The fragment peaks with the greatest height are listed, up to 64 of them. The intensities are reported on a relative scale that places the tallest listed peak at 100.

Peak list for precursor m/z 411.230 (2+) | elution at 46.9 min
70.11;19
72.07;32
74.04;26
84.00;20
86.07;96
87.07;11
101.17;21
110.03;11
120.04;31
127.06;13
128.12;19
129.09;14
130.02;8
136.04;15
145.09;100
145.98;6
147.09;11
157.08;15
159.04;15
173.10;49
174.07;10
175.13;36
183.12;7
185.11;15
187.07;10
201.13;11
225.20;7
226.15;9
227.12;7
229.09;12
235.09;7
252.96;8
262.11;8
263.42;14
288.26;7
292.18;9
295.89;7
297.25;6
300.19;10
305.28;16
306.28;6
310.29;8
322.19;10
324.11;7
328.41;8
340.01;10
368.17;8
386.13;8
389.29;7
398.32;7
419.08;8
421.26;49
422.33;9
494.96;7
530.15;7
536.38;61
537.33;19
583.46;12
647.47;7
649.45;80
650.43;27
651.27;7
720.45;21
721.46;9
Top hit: TALDVFR
Assignment confidence: almost certain
Formula: C37H60N10O11
Calculated monoisotopic mass: 820.4443 Da
Intensity explained: 59%
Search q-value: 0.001
Protein: Inhibitor of STAT1-dependent transcription TgIST (TGRH88_087790, A0A7J6KA90)
Protein's organism: Toxoplasma gondii
Observed mass: 820.445 Da
Order not shown by the fragments: none
Fragment assignments: a2+ at 145.09, Imm-L/I at 86.07, y5+ at 649.45, y4+ at 536.38, y3+ at 421.26, b2+ at 173.10, y1+ at 175.13, Imm-V at 72.07, Imm-F at 120.04, y5+ 13C at 650.43, a1+ at 74.04, y6+ at 720.45, y4+ 13C at 537.33, y1-H2O+ at 157.08, y2+ at 322.19, y3+ 13C at 422.33, y6+ 13C at 721.46, b6+ at 647.47

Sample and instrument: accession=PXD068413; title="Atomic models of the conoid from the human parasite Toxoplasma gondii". Organism of origin: Toxoplasma gondii. The protein sample was treated with trypsin for digestion. The measurements were made on Orbitrap Eclipse. Expect fragment mass errors of up to 0.5 m/z.